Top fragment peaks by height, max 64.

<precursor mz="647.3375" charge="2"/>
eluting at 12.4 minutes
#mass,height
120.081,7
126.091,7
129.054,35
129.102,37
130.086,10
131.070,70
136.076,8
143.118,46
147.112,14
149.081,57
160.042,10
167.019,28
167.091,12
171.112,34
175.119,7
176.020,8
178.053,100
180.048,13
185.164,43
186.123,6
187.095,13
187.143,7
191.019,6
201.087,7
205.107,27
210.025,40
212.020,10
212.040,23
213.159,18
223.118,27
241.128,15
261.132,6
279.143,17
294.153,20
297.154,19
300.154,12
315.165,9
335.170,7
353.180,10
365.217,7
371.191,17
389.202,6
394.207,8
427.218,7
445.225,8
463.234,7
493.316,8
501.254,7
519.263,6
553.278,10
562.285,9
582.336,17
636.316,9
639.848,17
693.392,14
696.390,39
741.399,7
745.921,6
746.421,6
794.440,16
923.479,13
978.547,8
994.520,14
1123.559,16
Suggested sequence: none found
Precursor neutral mass: 1292.660 Da

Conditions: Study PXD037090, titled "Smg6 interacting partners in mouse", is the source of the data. The material is from Mus musculus. Adult mouse testis lysate in nondenaturing buffer; IP with anti-SMG6, anti-SMG7 or rabbit IgG on Dynabeads Protein G; washed; nanoLC (C18, 30 min gradient) Orbitrap MS with HCD data-dependent acquisition. Recorded for this sample: material: testis lysate; treatment: immunoprecipitation with anti-SMG6. Protease used: trypsin. The fragmentation method was HCD, and the measurements were made on LTQ Orbitrap Elite.